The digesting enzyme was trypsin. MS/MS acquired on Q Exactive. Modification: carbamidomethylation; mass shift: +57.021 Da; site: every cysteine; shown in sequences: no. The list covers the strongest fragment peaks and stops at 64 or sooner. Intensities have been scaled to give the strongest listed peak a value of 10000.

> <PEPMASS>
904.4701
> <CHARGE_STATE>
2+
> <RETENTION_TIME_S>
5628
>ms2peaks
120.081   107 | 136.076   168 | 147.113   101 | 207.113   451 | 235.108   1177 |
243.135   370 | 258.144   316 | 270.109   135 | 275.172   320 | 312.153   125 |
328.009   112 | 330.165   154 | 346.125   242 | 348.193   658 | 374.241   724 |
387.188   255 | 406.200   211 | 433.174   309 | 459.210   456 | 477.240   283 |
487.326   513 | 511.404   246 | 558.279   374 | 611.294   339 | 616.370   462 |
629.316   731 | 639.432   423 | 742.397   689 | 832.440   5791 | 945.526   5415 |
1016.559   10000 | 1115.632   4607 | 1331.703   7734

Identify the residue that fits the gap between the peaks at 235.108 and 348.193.
Observed 113.085, residue mass 113.084, matched to leucine or isoleucine (L/I).

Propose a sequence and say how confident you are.
AYLESEVAISEELVQK [almost certain, 99%]

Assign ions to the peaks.
136.076 imm(Y)
147.113 y1
207.113 a2
235.108 b2
243.135 int. LE
258.144 y2-NH3
275.172 y2
312.153 int. LES-H2O
330.165 int. LES
346.125 int. ESE
348.193 b3
374.241 y3
387.188 int. SEVA
406.200 int. YLE
459.210 int. LESE
477.240 b4
487.326 y4
616.370 y5
832.440 y7
945.526 y8
1016.559 y9
1115.632 y10
1331.703 y12

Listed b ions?
b2, b3 and b4.

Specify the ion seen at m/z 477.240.
It is b4 at m/z 477.240: the first 4 residues (AYLE), charge 1+.